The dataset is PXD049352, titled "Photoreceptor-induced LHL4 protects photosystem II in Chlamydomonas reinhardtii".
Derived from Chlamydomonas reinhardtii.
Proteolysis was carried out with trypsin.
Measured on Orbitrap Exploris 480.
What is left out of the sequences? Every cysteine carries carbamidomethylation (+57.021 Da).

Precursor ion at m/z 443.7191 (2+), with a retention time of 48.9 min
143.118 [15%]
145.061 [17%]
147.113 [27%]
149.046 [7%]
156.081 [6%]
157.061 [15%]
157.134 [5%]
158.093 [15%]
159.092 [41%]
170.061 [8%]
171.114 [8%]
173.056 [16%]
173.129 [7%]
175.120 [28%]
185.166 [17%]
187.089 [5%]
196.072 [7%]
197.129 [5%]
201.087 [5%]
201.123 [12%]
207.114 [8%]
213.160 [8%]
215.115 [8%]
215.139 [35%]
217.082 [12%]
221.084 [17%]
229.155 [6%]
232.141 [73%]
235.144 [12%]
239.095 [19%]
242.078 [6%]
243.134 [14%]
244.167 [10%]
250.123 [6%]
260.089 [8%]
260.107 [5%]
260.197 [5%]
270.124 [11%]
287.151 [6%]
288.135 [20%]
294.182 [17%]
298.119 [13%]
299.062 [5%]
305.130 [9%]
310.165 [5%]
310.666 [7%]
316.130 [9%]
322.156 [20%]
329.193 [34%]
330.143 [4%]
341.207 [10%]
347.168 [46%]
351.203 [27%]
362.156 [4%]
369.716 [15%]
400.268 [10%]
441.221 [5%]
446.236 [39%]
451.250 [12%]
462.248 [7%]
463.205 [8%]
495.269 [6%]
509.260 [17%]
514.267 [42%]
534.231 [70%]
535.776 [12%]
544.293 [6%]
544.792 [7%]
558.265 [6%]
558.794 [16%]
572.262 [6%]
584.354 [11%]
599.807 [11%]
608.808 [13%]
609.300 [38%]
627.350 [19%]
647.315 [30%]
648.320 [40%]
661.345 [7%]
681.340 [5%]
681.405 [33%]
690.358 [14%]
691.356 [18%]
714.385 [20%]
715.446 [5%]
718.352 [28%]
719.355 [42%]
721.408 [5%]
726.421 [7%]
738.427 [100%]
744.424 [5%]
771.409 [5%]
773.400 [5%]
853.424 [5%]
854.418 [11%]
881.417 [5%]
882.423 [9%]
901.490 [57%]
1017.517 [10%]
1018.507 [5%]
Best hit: DGSLYGFK (90%)
Formula: C41H59N9O13
Calculated mass: 885.4232 Da
Error: +0.5 ppm
Backbone bonds with an ion: 7 of 7
From protein: Cytochrome c biogenesis protein CCS1, chloroplastic (CCS1, Q8GTZ9)
Residues: 255-262
Fragment assignments: y1 at 147.113, y2 at 294.182, y3 at 351.203, y4 at 514.267, y5 at 627.350, y6 at 714.385, y7 at 771.409, b2 at 173.056, b3 at 260.089, b3-H2O at 242.078, a2 at 145.061